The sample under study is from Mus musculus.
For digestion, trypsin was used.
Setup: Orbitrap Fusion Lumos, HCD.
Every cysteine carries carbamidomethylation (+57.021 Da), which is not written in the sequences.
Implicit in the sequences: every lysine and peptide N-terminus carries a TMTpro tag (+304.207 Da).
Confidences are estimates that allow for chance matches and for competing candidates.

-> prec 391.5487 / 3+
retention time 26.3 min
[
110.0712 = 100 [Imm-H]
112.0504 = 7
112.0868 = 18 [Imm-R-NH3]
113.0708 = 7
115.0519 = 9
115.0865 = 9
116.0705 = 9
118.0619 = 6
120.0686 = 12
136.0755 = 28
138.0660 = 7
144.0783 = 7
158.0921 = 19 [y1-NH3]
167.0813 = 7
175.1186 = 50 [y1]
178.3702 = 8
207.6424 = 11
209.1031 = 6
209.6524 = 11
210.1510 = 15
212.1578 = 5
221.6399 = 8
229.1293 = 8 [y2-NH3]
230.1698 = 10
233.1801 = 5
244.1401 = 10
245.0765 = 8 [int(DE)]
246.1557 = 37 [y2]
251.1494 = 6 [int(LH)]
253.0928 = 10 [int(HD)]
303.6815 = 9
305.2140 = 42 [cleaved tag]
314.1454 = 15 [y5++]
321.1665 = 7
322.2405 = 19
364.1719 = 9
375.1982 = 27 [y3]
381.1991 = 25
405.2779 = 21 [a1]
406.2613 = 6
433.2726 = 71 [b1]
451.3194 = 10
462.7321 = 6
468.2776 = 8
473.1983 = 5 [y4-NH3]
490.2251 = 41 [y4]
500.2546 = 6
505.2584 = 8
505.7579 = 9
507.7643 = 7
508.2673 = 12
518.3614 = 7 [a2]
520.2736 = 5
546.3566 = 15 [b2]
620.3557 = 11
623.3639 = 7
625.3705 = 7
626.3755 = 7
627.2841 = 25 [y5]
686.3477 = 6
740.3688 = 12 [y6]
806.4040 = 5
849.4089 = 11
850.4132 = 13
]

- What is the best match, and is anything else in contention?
  QLHDEAR [99%]

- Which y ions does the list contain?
  y1, y2, y3, y4, y5 and y6.

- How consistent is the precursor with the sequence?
  We calculate m/z 391.5496, so the error is -2.3 ppm.